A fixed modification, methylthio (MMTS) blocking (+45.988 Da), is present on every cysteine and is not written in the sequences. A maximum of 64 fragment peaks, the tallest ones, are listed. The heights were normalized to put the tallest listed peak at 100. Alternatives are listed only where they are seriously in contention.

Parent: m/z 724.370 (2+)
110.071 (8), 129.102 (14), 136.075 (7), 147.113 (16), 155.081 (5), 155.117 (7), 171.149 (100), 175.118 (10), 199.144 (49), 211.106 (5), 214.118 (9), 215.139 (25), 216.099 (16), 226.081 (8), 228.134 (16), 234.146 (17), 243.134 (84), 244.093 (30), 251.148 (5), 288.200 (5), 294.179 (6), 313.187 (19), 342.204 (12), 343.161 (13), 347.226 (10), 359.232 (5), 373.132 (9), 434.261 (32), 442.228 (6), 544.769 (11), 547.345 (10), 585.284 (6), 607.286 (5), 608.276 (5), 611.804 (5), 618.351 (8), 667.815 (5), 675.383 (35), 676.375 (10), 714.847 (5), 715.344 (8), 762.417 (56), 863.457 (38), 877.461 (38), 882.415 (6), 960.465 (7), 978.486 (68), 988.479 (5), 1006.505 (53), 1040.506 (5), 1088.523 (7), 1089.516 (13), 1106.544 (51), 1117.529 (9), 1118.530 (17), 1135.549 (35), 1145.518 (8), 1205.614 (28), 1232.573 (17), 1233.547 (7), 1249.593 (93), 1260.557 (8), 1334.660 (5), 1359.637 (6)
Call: VVNEEDSQLSLSK
Probability correct: 99%
Close rivals: -
PTMs: none; Elemental formula: C60H102N16O25; Calculated monoisotopic mass: 1446.7202 Da; Explained intensity: 49%; Order taken from the database: D6-Q8
Marked peaks:
129.102,y1-H2O
147.113,y1
171.149,a2
199.144,b2
214.118,internal VN
216.099,internal SQ
226.081,internal NE-H2O
234.146,y2
244.093,internal NE
313.187,b3
343.161,internal VNE
347.226,y3
434.261,y4
442.228,b4
547.345,y5
877.461,y8
1006.505,y9
1117.529,y10-H2O
1118.530,y10-NH3
1135.549,y10
1232.573,y11-NH3
1249.593,y11

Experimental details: This one is from Rattus norvegicus. Sample details: strain: BXH6 recombinant inbred; material: liver; genotype: Tuft1 nonsense mutant. The sample was digested using trypsin. How were the spectra acquired? On Orbitrap Exploris 480, using HCD.